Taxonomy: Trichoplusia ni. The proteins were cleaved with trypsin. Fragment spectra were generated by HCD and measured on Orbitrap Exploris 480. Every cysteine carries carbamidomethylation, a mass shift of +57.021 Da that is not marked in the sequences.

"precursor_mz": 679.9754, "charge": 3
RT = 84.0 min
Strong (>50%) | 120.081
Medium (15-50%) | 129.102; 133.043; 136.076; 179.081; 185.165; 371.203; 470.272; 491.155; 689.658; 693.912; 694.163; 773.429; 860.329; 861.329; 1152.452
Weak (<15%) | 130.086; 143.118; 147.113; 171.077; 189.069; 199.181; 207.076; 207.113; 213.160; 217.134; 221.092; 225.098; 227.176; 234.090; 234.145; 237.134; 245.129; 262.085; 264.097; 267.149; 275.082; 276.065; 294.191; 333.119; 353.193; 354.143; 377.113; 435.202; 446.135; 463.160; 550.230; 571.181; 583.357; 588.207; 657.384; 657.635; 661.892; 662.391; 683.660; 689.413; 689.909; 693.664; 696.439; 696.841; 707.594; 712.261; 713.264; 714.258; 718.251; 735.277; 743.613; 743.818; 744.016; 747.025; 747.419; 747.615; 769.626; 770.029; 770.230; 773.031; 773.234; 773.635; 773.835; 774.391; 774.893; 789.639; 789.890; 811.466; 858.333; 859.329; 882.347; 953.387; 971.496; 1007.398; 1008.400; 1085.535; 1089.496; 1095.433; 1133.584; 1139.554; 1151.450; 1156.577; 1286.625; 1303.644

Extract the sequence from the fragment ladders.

The precursor, m/z 679.9754 with charge state 3+, has neutral mass 2036.904 Da.

y series, read from the C-terminus, beginning at water plus a proton (19.018):
y1 147.113: +128.095 = K
y2 234.145: +87.032 = S
y3 371.203: +137.058 = H
y4 470.272: +99.069 = V
y5 583.357: +113.085 = L/I
y6 696.439: +113.082 = L/I
y7 811.466: +115.027 = D
y8 971.496: +160.030 = C(+57.02)
y9 1085.535: +114.039 = N
y10 1156.577: +71.042 = A
y11 1303.644: +147.067 = F
From the final y ion to the whole peptide (MH+): 734.27 = a gap of unknown composition

b series, reading in from the N-terminus, initial value a proton (1.007):
b2 262.085: +261.078 = a gap, perhaps C(+57.02) + T, or M(+15.99) + N
b3 377.113: +115.028 = D
b4 491.155: +114.042 = N
b5 588.207: +97.052 = P
b6 735.277: +147.070 = F
b7 882.347: +147.070 = F
b8 953.387: +71.040 = A

So far the sequence reads [gap 261.078]DNPFFANCDLLVHSK, with masses in place of the unread parts. Read L as L or I.

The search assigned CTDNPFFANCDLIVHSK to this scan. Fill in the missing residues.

C(+57.02)T accounts for the 261.078 gap (calc. 261.078).
The peptide's calculated mass is 2036.908 Da.

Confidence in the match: 0.99
Peak assignments:
Imm-F	120.081
y1-18	129.102
y1-17	130.086
a1	133.043
y1	147.113
a2	234.090
y2	234.145
b2	262.085
y3-18	353.193
y3	371.203
b3	377.113
a4	463.160
y4	470.272
b4	491.155
b5-17	571.181
y5	583.357
b5	588.207
y6	696.439
b6-17	718.251
b6	735.277
y13^2	774.391
y13^2 isotope	774.893
y7	811.466
b7	882.347
b8	953.387
y8	971.496
y9	1085.535
y10-17	1139.554
y10	1156.577
y11-17	1286.625
y11	1303.644